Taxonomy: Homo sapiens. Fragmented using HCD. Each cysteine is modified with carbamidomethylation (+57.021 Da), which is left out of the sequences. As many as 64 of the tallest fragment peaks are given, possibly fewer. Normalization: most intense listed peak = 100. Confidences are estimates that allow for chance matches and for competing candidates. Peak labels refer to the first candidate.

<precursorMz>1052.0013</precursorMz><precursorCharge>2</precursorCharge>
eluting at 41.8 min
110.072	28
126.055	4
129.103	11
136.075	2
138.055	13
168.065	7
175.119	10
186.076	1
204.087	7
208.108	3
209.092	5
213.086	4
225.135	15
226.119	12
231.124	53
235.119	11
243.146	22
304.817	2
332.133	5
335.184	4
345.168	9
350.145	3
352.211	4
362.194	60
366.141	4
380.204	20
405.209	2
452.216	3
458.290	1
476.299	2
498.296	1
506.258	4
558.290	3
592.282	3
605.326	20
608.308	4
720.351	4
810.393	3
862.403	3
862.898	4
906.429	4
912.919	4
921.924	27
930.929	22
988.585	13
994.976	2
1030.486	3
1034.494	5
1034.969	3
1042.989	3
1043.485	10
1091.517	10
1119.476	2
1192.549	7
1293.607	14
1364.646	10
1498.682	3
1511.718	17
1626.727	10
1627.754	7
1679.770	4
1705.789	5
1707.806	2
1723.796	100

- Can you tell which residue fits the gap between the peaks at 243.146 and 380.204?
  The spacing of 137.058 matches histidine (H), whose residue mass is 137.059.

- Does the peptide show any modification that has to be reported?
  No modification to report.

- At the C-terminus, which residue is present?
  R (arginine).

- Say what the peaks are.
  y1	175.119
y3	405.209
y4	506.258
y5	605.326
y6	720.351
y7	906.429
y8	1034.494
y9	1091.517
y10	1192.549
y11	1293.607
y12	1364.646
y13	1511.718
y14	1626.727
y15	1723.796
y15²⁺	862.403
y16²⁺	930.929
y17²⁺	994.976
b2	243.146
b3	380.204
b5	592.282
b7	810.393
b13	1498.682
y15-H2O	1705.789
y16-H2O²⁺	921.924
b2-H2O	225.135
b2-NH3	226.119
b3-H2O	362.194
a3	352.211
p-H2O²⁺	1042.989
p-NH3²⁺	1043.485
int. PD	213.086
int. HP	235.119
int. HPD	350.145
immonium H	110.072
y15²⁺+i	862.898

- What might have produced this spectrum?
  {"NKHPDFATTGQWDVTTER": "confident, 99%"}